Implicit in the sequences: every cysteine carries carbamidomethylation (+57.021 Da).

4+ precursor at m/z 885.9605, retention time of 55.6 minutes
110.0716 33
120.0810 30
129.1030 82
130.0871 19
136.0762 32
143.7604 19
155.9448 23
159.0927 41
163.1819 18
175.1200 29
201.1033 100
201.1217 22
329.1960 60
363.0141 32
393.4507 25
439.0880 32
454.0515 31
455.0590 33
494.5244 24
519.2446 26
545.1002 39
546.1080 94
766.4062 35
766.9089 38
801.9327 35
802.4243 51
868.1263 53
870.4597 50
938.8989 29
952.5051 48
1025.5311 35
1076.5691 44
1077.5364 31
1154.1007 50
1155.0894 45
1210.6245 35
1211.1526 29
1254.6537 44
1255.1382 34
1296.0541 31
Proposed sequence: KYGATVDLWSIGVTFYHAATGSLPFRPFEGPR
Match confidence: strong, 90%
Intensity explained: 35%
Bonds covered: 8 of 31
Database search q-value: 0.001
Species: Homo sapiens
Measured neutral mass: 3539.813 Da
Stretches of unproven order: K1-S10, G12-T14, F15-Y16, A19-E29, G30-P31
Peaks accounted for:
110.0716 33 imm(H)
120.0810 30 imm(F)
129.1030 82 ?
130.0871 19 ?
136.0762 32 imm(Y)
143.7604 19 ?
155.9448 23 ?
159.0927 41 imm(W)
163.1819 18 ?
175.1200 29 y1
201.1033 100 ?
201.1217 22 ?
329.1960 60 y3
363.0141 32 ?
393.4507 25 ?
439.0880 32 ?
454.0515 31 ?
455.0590 33 ?
494.5244 24 ?
519.2446 26 ?
545.1002 39 ?
546.1080 94 ?
766.4062 35 y14^2+
766.9089 38 y14^2+ 13C
801.9327 35 y15^2+
802.4243 51 ?
868.1263 53 ?
870.4597 50 y16^2+
938.8989 29 ?
952.5051 48 ?
1025.5311 35 y18^2+
1076.5691 44 ?
1077.5364 31 ?
1154.1007 50 y21^2+
1155.0894 45 b22-NH3^2+
1210.6245 35 y22^2+
1211.1526 29 ?
1254.6537 44 ?
1255.1382 34 ?
1296.0541 31 ?

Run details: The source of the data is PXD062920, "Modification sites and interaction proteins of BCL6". Sampled organism(s): Homo sapiens. BCL6 immunoprecipitation, gel band excision, in-gel trypsin digestion; LC-MS/MS on Orbitrap Fusion Lumos. Sample conditions: material: BCL6 immunocomplex gel band; extract: BCL6 immunoprecipitation, in-gel trypsin digest; treatment: bait: BCL6. Digested with trypsin. Recorded with HCD fragmentation (instrument: Orbitrap Fusion Lumos).